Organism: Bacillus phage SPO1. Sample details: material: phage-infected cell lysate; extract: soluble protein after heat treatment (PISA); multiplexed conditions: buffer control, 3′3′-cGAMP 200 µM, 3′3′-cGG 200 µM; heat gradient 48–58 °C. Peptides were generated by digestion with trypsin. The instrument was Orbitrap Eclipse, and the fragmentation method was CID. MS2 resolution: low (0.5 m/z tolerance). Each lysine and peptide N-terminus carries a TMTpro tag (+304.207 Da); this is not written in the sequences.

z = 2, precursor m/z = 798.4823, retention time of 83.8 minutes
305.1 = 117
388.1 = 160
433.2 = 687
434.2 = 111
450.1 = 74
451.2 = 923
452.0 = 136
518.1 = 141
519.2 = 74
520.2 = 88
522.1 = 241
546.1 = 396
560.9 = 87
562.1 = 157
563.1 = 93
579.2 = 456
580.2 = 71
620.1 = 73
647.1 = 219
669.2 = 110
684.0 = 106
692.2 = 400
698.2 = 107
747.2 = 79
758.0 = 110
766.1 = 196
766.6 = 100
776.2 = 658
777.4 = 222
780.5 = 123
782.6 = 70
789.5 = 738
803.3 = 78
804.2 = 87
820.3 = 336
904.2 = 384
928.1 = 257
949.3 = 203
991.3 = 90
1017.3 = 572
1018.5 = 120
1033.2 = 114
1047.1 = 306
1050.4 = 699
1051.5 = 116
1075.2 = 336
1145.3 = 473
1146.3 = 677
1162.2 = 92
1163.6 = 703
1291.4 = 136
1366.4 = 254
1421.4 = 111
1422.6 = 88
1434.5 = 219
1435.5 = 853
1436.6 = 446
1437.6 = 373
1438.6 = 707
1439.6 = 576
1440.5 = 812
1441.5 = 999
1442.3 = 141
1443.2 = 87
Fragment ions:
451.2	y1
789.5	prec-H2O²⁺
1163.6	y7
1050.4	y6
433.2	b1 or y1-H2O
776.2	b4
1017.3	b6
1145.3	b7
579.2	y2
692.2	y3
546.1	b2
904.2	b5
820.3	y4
777.4	b4 iso1
647.1	b3
949.3	y5
562.1	y2-NH3
518.1	a2
452.0	y1 iso1
1051.5	y6 iso1
803.3	y4-NH3
580.2	y2 iso1
Candidate: QITEQLQK, probability 99%
Modifications: only the fixed ones
Formula: C58[13C]14H124N14[15N]4O21
Monoisotopic mass: 1594.9540 Da
Error: -2.4 ppm
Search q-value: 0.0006
Precursor neutral mass: 1594.950 Da
Residues the ladder does not order: none